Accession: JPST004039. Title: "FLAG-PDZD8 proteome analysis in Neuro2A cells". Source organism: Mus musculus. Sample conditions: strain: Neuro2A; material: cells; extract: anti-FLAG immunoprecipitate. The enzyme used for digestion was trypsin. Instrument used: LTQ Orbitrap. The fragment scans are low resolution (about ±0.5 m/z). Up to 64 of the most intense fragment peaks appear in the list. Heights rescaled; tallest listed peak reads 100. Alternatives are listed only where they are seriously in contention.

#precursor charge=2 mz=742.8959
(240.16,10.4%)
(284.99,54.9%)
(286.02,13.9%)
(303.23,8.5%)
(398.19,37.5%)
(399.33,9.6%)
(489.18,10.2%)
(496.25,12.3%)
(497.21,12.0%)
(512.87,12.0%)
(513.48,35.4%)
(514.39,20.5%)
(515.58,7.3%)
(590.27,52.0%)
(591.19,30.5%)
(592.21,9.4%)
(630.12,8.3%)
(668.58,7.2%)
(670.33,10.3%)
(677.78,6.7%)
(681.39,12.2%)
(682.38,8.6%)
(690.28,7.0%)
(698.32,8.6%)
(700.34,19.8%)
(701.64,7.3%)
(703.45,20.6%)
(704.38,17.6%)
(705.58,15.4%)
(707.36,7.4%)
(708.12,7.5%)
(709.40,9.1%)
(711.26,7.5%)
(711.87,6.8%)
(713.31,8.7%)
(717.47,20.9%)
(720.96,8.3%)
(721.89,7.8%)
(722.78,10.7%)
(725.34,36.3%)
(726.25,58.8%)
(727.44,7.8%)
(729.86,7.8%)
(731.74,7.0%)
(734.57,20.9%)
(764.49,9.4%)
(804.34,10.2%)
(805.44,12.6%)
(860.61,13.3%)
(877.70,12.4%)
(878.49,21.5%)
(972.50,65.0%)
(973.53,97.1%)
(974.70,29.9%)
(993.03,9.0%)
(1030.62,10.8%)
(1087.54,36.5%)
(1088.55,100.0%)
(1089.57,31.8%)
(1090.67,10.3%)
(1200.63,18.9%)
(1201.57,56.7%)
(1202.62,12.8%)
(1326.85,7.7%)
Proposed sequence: [Carbamidomethyl]-LNIDPATITWQR
Reliability: 65%
Measured neutral mass: 1483.777 Da
Ions assigned: y_2 (303.23), y_3 (489.18), y_4 (590.27), y_5 (703.45), y_6 (804.34), y_8 (972.50), y_9 (1087.54), y_10 (1200.63), b_2 (284.99), b_3 (398.19), b_6 (681.39), b_4-NH3 (496.25), b_8-NH3 (878.49), b_3 iso1 (399.33)